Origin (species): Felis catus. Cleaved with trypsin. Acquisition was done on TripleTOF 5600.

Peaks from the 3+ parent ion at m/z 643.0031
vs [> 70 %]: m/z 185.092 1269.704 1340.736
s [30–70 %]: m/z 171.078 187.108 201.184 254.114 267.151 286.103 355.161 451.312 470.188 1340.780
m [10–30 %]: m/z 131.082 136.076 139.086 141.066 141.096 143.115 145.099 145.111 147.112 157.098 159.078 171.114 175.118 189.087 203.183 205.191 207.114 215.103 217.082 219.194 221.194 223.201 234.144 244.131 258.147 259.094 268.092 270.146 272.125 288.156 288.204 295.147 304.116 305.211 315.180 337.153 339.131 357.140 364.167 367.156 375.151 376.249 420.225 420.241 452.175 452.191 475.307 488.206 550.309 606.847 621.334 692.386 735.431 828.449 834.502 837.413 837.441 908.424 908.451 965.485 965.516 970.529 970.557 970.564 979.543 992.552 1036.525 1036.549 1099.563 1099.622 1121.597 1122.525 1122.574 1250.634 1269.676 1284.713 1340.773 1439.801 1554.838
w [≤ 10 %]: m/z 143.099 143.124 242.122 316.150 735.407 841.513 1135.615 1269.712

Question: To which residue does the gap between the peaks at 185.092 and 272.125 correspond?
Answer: Peak-to-peak difference 87.033; matches serine (S), residue mass 87.032.

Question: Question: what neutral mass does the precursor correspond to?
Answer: Neutral mass = 3 × (m/z − 1.00728) = 1925.987 Da.

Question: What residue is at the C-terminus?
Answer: K, lysine.

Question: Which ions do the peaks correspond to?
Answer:
157.098,a2
185.092,b2
244.131,a3
254.114,b3-H2O
272.125,b3
286.103,internal STD-H2O
304.116,internal STD
305.211,cleaved tag
316.150,internal TDV
355.161,b4-H2O
375.151,internal ASTD
451.312,y1
470.188,b5-H2O
488.206,b5
550.309,y6²⁺
606.847,y7²⁺
828.449,y12²⁺
841.513,y4
970.564,y5
1099.622,y6
1269.712,y8
1340.736,y9
1439.801,y10
1554.838,y11

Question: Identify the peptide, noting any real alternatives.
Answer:
#1 [+42.0106]-AASTDVAGLEESFRK[+304.2054] | 99%

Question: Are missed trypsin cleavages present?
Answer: 1 left uncut: after R14.

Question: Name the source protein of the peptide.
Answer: Tubulin polymerization-promoting protein family member 3 (TPPP3, A0ABI7W862), residues 2 to 16.

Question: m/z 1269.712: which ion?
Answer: The ion y8 gives the peak at m/z 1269.712; it corresponds to the last 8 residues (GLEESFRK), charge 1+.

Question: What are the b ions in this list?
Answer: b2, b3 and b5.